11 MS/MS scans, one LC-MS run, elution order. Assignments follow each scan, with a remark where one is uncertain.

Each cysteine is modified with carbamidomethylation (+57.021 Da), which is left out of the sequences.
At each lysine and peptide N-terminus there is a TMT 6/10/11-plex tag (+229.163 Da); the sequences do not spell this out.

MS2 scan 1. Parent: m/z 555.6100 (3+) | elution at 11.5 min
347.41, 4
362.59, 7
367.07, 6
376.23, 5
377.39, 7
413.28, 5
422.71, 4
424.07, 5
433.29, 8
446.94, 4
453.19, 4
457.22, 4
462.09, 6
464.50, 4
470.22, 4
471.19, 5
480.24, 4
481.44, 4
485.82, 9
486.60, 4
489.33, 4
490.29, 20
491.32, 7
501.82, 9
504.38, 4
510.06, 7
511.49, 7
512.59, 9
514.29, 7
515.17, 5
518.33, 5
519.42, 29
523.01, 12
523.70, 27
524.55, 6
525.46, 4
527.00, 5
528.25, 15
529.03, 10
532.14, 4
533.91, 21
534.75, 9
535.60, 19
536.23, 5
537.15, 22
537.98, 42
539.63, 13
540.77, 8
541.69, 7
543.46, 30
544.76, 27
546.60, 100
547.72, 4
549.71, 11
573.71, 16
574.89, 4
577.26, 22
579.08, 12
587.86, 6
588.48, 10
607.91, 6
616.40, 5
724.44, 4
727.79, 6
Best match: HPECSTM[Oxidation]SGGK
P(correct): 99%
Modified residues: oxidation on M7
Calculated mass: 1663.8064 Da
Mass error: +1.1 ppm
Source protein: tRNA N6-adenosine threonylcarbamoyltransferase, mitochondrial (OSGEPL1, Q9H4B0)
Protein positions: 213-223
Measured neutral mass: 1663.808 Da
Stretches of unproven order: H1-E3, C4-T6
Peak assignments:
* 376.23 = y1
* 433.29 = y2
* 490.29 = y3
* 577.26 = y4
* 724.44 = y5
* 537.15 = y8²⁺
* 544.76 = b7²⁺
* 588.48 = b8²⁺
* 549.71 = precursor-H2O³⁺
* 491.32 = y3 iso1

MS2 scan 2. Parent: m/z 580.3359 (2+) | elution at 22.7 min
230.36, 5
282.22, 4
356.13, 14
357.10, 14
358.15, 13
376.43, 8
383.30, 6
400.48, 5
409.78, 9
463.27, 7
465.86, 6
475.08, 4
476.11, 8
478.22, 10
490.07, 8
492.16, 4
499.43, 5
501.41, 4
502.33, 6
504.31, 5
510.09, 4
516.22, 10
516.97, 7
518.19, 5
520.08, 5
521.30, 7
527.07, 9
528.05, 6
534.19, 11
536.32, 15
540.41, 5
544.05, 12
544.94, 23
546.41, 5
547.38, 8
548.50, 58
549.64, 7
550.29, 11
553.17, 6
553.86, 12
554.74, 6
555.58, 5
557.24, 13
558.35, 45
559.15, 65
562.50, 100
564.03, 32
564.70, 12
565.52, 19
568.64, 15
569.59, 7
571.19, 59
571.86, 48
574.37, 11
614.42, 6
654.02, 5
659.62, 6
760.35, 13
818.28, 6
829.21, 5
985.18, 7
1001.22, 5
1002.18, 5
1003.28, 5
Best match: TSQLTPQR
P(correct): 95%
Modified residues: only the fixed ones
Calculated mass: 1158.6560 Da
Mass error: +1.1 ppm
Source protein: Intraflagellar transport protein 46 homolog (IFT46, Q9NQC8)
Protein positions: 20-27
Measured neutral mass: 1158.657 Da
Stretches of unproven order: T1-Q3, P6-R8
Peak assignments:
* 501.41 = y4
* 614.42 = y5
* 546.41 = b3
* 760.35 = b5
* 383.30 = y3-NH3
* 571.19 = precursor-H2O²⁺

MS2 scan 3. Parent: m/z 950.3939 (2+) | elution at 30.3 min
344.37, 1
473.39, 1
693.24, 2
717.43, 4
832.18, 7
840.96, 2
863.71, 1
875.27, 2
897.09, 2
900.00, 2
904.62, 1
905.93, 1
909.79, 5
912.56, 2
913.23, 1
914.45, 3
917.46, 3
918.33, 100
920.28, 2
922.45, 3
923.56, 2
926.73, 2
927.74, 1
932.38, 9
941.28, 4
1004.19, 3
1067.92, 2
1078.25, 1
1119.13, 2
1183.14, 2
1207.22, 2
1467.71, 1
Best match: NEEDDM[Oxidation]VEMEEER
P(correct): 90%
Modified residues: oxidation on M6
Calculated mass: 1898.7713 Da
Mass error: +1.0 ppm
Source protein: Nucleobindin-2 (NUCB2, P80303)
Protein positions: 282-294
Measured neutral mass: 1898.773 Da
Stretches of unproven order: N1-D4, M6-E8, M9-R13
Peak assignments:
* 693.24 = y5
* 1183.14 = y9
* 717.43 = b4
* 832.18 = b5
* 1207.22 = b8
* 941.28 = precursor-H2O²⁺

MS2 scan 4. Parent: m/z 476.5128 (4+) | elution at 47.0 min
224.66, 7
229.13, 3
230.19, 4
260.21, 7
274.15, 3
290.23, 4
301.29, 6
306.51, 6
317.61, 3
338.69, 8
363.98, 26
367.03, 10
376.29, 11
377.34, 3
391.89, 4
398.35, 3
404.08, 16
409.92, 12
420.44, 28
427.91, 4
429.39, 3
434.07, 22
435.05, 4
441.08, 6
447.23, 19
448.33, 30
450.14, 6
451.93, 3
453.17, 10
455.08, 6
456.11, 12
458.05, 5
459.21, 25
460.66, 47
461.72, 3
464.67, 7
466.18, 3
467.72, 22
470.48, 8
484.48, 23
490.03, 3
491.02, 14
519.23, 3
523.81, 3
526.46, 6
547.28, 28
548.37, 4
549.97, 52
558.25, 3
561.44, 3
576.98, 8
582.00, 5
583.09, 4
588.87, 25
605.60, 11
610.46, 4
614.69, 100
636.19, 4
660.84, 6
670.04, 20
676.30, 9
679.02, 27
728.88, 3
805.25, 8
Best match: AM[Oxidation]VEEMQGHLKR
P(correct): 99%
Modified residues: oxidation on M2
Calculated mass: 1902.0221 Da
Mass error: -0.0 ppm
Source protein: Transducin beta-like protein 2 (TBL2, Q9Y4P3)
Protein positions: 407-418
Measured neutral mass: 1902.022 Da
Stretches of unproven order: Q7-R12
Peak assignments:
* 484.48 = y6²⁺
* 549.97 = y7²⁺
* 367.03 = y7³⁺
* 614.69 = y8²⁺
* 679.02 = y9²⁺
* 453.17 = y9³⁺
* 301.29 = b1
* 448.33 = b2
* 547.28 = b3
* 676.30 = b4
* 805.25 = b5
* 670.04 = y9-H2O²⁺
* 548.37 = b3 iso1

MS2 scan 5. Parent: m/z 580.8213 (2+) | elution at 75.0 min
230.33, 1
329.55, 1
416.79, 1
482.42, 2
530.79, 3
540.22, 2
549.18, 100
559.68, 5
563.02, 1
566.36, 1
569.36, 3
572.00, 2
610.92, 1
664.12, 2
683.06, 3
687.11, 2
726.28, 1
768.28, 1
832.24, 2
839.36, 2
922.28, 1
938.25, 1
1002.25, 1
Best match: VFYSLM[Oxidation]R
P(correct): 80%
Could also be: VLM[Oxidation]YSFR (10%)
Measured neutral mass: 1159.628 Da
Peak assignments under the best match:
* 572.00 = precursor-H2O²⁺

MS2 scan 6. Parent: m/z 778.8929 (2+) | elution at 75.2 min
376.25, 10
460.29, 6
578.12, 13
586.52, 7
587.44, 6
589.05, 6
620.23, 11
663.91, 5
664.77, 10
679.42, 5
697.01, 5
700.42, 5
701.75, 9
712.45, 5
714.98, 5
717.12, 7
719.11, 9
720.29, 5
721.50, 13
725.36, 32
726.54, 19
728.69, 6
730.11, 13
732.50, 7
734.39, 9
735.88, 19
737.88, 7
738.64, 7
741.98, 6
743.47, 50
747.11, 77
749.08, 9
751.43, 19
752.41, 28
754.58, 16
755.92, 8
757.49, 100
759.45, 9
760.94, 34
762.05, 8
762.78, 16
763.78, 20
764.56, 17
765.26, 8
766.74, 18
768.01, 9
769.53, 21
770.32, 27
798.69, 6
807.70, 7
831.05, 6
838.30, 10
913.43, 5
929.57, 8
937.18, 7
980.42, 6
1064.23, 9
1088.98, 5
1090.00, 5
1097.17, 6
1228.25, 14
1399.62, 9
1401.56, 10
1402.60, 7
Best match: VMCVSMGSTTVR
P(correct): 90%
Modified residues: only the fixed ones
Calculated mass: 1555.7723 Da
Mass error: -0.7 ppm
Source protein: Receptor-type tyrosine-protein phosphatase F (PTPRF, P10586)
Protein positions: 613-624
Measured neutral mass: 1555.771 Da
Stretches of unproven order: V1-V4, M6-R12
Peak assignments:
* 751.43 = y7
* 376.25 = y7²⁺
* 838.30 = y8
* 620.23 = b3 or y6

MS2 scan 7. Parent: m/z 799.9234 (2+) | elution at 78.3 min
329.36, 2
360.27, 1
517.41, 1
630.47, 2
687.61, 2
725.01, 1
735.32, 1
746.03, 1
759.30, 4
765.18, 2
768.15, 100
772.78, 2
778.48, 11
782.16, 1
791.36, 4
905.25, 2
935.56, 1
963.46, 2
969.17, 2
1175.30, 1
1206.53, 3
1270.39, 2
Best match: VSTLGLYM[Oxidation]EANR
P(correct): 90%
Modified residues: oxidation on M8
Calculated mass: 1597.8337 Da
Mass error: -0.9 ppm
Source protein: Translation initiation factor eIF2B subunit gamma (EIF2B3, Q9NR50)
Protein positions: 313-324
Measured neutral mass: 1597.832 Da
Stretches of unproven order: V1-T3, L6-Y7, M8-E9, A10-R12
Peak assignments:
* 360.27 = y3
* 517.41 = b3
* 630.47 = b4
* 687.61 = b5
* 963.46 = b7

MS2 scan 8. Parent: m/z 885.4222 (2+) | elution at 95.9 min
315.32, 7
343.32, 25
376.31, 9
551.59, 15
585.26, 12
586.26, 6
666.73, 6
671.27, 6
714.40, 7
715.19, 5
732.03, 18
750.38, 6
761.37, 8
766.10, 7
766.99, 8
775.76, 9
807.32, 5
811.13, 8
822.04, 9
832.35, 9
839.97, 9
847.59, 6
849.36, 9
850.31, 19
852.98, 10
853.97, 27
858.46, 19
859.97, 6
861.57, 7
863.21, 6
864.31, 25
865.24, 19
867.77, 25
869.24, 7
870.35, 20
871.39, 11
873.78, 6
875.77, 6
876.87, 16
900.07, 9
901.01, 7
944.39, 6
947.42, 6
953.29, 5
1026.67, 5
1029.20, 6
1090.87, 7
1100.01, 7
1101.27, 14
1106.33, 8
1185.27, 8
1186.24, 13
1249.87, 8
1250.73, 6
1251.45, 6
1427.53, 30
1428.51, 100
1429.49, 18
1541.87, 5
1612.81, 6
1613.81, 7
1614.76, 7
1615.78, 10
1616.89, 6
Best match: LPTEAEWEYSCR
P(correct): 90%
Modified residues: only the fixed ones
Calculated mass: 1768.8293 Da
Mass error: +0.3 ppm
Source protein: Formylglycine-generating enzyme (SUMF1, Q8NBK3)
Protein positions: 225-236
Measured neutral mass: 1768.830 Da
Stretches of unproven order: P2-A5, W7-E8, Y9-R12
Peak assignments:
* 585.26 = y4
* 900.07 = y6
* 1029.20 = y7
* 1427.53 = y11
* 343.32 = b1
* 870.35 = b6
* 315.32 = a1
* 586.26 = y4 iso1
* 871.39 = b6 iso1

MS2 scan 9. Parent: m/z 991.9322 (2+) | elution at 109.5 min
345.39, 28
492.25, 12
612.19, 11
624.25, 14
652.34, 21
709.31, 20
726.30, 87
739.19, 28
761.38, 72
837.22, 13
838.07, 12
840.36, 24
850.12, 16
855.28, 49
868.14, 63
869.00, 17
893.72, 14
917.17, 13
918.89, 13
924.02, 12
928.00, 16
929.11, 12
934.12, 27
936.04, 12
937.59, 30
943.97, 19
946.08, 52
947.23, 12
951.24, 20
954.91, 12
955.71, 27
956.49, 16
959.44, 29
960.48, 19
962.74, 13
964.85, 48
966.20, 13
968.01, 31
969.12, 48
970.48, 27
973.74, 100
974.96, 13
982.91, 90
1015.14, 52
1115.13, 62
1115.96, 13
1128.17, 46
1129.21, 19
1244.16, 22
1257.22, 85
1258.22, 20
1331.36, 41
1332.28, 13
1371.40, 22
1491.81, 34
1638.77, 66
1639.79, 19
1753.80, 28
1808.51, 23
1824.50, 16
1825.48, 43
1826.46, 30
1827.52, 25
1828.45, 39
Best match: DFCSEFLENCYNR
P(correct): 99%
Modified residues: only the fixed ones
Calculated mass: 1981.8501 Da
Mass error: -0.1 ppm
Source protein: Protein timeless homolog (TIMELESS, Q9UNS1)
Protein positions: 344-356
Measured neutral mass: 1981.850 Da
Stretches of unproven order: C10-N12
Peak assignments:
* 612.19 = y4
* 726.30 = y5
* 855.28 = y6
* 968.01 = y7
* 1115.13 = y8
* 1244.16 = y9
* 1331.36 = y10
* 1638.77 = y12
* 492.25 = b2
* 652.34 = b3
* 739.19 = b4
* 868.14 = b5
* 1015.14 = b6
* 1128.17 = b7
* 1257.22 = b8
* 1371.40 = b9
* 1808.51 = b12
* 837.22 = y6-H2O
* 951.24 = y7-NH3
* 850.12 = b5-H2O
* 624.25 = a3
* 982.91 = precursor-H2O²⁺
* 869.00 = b5 iso1
* 1115.96 = y8 iso1
* 1129.21 = b7 iso1
* 1258.22 = b8 iso1
* 1332.28 = y10 iso1
* 1639.79 = y12 iso1

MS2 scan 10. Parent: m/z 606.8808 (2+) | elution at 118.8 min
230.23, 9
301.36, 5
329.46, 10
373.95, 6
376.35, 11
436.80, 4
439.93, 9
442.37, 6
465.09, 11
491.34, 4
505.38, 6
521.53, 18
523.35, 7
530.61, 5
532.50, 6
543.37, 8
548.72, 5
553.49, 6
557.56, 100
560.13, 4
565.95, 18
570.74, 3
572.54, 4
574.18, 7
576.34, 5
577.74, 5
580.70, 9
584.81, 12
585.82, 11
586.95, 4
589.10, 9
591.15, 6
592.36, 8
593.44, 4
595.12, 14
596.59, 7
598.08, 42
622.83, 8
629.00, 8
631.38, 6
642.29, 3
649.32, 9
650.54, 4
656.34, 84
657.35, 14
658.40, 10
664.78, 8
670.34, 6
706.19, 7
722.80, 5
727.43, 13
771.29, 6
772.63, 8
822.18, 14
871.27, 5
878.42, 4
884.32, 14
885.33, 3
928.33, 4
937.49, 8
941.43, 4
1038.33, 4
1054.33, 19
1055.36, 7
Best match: VLDLGPITR
P(correct): 99%
Modified residues: only the fixed ones
Calculated mass: 1211.7441 Da
Mass error: +2.5 ppm
Source protein: Pancreatic secretory granule membrane major glycoprotein GP2 (GP2, P55259)
Protein positions: 494-502
Measured neutral mass: 1211.747 Da
Stretches of unproven order: P6-I7, T8-R9
Peak assignments:
* 543.37 = y5
* 656.34 = y6
* 771.29 = y7
* 884.32 = y8
* 442.37 = b2
* 557.56 = b3
* 670.34 = b4
* 727.43 = b5
* 937.49 = b7
* 598.08 = precursor-H2O²⁺
* 657.35 = y6 iso1
* 885.33 = y8 iso1

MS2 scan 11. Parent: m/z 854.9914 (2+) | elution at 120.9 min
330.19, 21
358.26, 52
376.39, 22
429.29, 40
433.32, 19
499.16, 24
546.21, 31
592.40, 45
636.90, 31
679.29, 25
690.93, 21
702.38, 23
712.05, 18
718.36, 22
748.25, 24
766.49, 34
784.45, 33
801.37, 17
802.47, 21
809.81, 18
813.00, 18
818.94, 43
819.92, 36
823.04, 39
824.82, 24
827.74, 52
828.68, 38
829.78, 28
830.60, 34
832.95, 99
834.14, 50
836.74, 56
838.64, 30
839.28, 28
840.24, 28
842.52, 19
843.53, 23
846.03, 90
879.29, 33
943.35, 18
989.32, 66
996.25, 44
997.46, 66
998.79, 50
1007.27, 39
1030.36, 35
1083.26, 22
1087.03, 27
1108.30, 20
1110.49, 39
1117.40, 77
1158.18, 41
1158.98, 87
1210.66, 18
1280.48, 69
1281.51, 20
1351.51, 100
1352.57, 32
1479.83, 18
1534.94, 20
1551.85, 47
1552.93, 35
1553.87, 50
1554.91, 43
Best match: QAYSSLQTVTLLR
P(correct): 99%
Modified residues: only the fixed ones
Calculated mass: 1707.9722 Da
Mass error: -2.3 ppm
Source protein: Atrial natriuretic peptide receptor 3 (NPR3, P17342)
Protein positions: 314-326
Measured neutral mass: 1707.968 Da
Stretches of unproven order: V9-R13
Peak assignments:
* 702.38 = y6
* 943.35 = y8
* 1030.36 = y9
* 1117.40 = y10
* 1280.48 = y11
* 1351.51 = y12
* 358.26 = b1
* 429.29 = b2
* 679.29 = b4
* 879.29 = b6
* 1007.27 = b7
* 1108.30 = b8
* 748.25 = b5-H2O
* 989.32 = b7-H2O
* 330.19 = a1
* 846.03 = precursor-H2O²⁺
* 1281.51 = y11 iso1
* 1352.57 = y12 iso1

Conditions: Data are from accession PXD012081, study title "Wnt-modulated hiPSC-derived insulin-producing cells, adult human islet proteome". Biological source: Homo sapiens. The sample: run type: fraction series; material: hiPSC-derived pancreatic endocrine cells and adult pancreatic islets (mixed in TMT pool); extract: basic pH reversed-phase peptide fraction. The protease here was trypsin. The measurements used Orbitrap Fusion as the mass spectrometer and CID for fragmentation. Fragment masses are of low resolution, good to about 0.5 m/z.